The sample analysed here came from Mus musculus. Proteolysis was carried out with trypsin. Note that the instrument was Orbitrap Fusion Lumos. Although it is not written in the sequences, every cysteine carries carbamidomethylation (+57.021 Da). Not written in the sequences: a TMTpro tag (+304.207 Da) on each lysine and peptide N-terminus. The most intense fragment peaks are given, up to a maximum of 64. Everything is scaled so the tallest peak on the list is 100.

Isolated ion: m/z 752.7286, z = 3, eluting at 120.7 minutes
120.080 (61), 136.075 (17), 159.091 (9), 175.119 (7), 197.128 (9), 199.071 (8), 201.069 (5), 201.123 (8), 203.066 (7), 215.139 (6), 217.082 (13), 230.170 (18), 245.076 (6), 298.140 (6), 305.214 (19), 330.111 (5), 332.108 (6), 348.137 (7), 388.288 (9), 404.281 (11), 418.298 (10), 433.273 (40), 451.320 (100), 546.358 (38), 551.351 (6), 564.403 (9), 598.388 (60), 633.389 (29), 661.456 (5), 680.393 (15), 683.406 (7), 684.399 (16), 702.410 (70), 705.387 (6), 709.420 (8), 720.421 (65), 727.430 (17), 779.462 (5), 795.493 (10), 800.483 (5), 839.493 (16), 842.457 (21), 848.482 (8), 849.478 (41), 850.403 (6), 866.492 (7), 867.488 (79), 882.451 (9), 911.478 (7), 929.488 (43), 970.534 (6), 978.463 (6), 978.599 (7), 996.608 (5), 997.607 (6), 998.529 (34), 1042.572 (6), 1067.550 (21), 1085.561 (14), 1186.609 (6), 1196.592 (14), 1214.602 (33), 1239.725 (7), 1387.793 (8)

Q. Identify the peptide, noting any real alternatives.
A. QISSFMSEISDEFK
Match confidence: 0.99

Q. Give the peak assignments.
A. y1+ at 451.320, y2+ at 598.388, y3+ at 727.430, y4+ at 842.457, y5+ at 929.488, y6+ at 1042.572, b1+ at 433.273, b2+ at 546.358, b3+ at 633.389, b4+ at 720.421, b5+ at 867.488, b6+ at 998.529, b7+ at 1085.561, b8+ at 1214.602, y3-H2O+ at 709.420, y5-H2O+ at 911.478, b4-H2O+ at 702.410, b5-H2O+ at 849.478, b7-H2O+ at 1067.550, b8-H2O+ at 1196.592, a5+ at 839.493, a6+ at 970.534, a8+ at 1186.609, internal-SE-H2O at 199.071, internal-IS at 201.123, internal-SD at 203.066, internal-SE at 217.082, internal-DE at 245.076, internal-SDE at 332.108, imm(F) at 120.080, whole tag at 305.214